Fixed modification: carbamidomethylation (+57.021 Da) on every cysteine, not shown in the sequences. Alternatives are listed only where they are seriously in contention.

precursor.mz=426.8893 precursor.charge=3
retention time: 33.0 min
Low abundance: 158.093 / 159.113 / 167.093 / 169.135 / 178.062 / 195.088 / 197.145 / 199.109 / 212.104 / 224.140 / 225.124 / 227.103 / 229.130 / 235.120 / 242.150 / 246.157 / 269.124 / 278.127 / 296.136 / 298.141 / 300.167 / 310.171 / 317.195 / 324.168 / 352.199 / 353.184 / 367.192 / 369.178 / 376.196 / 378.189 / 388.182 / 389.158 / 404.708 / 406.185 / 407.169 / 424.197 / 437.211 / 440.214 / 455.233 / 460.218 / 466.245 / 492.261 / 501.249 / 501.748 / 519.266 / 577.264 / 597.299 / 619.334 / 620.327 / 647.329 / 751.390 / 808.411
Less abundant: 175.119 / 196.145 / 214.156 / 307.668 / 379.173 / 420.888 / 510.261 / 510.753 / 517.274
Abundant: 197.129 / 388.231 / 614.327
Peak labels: 158.093 -> y1-NH3, 167.093 -> int(GH-CO), 175.119 -> y1, 195.088 -> int(GH), 199.109 -> int(PE-CO), 214.156 -> a2, 224.140 -> b2-H2O, 225.124 -> b2-NH3, 227.103 -> int(PE), 229.130 -> y2-NH3, 235.120 -> int(HP), 242.150 -> b2, 246.157 -> y2, 278.127 -> int(TGH-H2O), 296.136 -> int(TGH), 298.141 -> int(PEA), 300.167 -> y3-NH3, 307.668 -> y6²⁺, 317.195 -> y3, 324.168 -> b6-H2O²⁺, 352.199 -> b3-H2O, 353.184 -> b3-NH3, 367.192 -> y7-H2O²⁺, 369.178 -> int(PEAA), 376.196 -> y7²⁺, 388.231 -> y4, 404.708 -> y8²⁺, 420.888 -> precursor-H2O³⁺, 424.197 -> int(QTGH), 437.211 -> b8-H2O²⁺, 440.214 -> int(PEAAA), 455.233 -> y9²⁺, 510.753 -> y10-NH3²⁺, 517.274 -> y5, 519.266 -> y10²⁺, 597.299 -> y6-NH3, 614.327 -> y6, 647.329 -> b6-H2O, 751.390 -> y7, 808.411 -> y8
Top hit: QIQTGHPEAAAR (0.99)
Formula: C53H87N19O18
Error: -1.2 ppm
Explained intensity: 68%
Bond coverage: 10 of 11
From protein: Pyridine nucleotide-disulfide oxidoreductase family protein (SPO1776, Q5LSJ2)
Residues: 67-78
Protein's organism: Ruegeria pomeroyi
Stretches of unproven order: Q1-I2

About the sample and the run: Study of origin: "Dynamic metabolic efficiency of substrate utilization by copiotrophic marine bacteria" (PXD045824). The study covers Alteromonas macleodii and Ruegeria pomeroyi DSS-3. Sample conditions: strain: DSS-3; material: cells; medium: acetate. The protein sample was treated with trypsin for digestion. Instrument = Orbitrap Fusion.